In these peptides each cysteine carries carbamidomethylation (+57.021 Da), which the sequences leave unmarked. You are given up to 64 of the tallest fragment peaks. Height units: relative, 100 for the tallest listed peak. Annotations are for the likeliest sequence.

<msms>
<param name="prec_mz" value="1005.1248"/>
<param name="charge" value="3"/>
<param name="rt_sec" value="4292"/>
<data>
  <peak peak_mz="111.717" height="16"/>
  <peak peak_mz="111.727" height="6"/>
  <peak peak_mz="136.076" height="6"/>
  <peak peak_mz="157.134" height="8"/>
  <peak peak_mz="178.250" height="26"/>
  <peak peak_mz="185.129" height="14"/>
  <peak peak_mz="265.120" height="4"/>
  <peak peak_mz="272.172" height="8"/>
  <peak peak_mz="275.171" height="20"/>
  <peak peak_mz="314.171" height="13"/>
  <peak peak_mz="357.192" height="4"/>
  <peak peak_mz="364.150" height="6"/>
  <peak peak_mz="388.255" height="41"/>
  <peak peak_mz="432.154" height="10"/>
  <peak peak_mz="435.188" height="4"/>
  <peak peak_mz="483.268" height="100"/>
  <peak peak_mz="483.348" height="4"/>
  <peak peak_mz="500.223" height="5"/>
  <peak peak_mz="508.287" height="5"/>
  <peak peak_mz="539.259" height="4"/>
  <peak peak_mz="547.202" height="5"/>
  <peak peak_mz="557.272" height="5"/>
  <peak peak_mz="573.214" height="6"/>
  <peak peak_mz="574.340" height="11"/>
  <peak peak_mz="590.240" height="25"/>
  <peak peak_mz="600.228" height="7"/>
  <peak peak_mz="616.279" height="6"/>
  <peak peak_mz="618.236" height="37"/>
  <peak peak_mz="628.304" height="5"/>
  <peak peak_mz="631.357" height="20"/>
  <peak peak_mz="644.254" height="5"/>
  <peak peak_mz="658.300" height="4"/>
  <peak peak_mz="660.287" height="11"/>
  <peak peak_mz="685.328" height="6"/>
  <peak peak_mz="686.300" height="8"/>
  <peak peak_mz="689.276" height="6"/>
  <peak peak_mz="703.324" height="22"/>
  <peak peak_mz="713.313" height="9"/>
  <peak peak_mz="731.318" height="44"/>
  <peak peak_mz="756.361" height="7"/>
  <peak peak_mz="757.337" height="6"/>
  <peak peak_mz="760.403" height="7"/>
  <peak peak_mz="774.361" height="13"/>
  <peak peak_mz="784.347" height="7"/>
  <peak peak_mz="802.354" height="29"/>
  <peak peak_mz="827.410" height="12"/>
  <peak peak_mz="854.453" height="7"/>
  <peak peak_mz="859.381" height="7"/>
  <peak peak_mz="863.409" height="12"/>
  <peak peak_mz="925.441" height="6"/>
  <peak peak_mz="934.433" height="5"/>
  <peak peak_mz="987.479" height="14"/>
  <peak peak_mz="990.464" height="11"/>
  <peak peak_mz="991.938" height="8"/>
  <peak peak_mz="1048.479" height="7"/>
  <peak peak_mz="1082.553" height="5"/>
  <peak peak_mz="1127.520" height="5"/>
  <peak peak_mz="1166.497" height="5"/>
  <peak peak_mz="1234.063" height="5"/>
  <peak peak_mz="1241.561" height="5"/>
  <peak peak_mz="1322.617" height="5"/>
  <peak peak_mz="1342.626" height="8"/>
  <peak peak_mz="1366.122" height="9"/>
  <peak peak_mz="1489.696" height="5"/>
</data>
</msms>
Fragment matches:
272.172  y2 +PR
483.268  y4 +PN
685.328  y6 +SD
756.361  y7 +A
827.410  y8 +A
990.464  y9 +Y
1127.520  y10 +H
1241.561  y11 +N
1342.626  y12 +T
1489.696  y13 +F
934.433  y16²⁺ +NTY
991.938  y17²⁺ +N(+0.98)
1048.479  y18²⁺ +L
185.129  b2 +LA
314.171  b3 +E
157.134  a2
364.150  int AEY
435.188  int AEYA
500.223  int FTNH
136.076  immonium Y
Sequence: LAEYAGGAANLN(+0.98)NTYFTNHYAASDPNPR, probability 70%; alternatively LAEYAGGAANLNN(+0.98)TYFTNHYAASDPNPR, probability 25%
Same sequence; the site is what is uncertain.
Observed mass: 3012.353 Da

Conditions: Taxon: Moorella thermoacetica ATCC 39073. Digest: trypsin. Note that the data were acquired on Orbitrap Fusion Lumos with HCD fragmentation.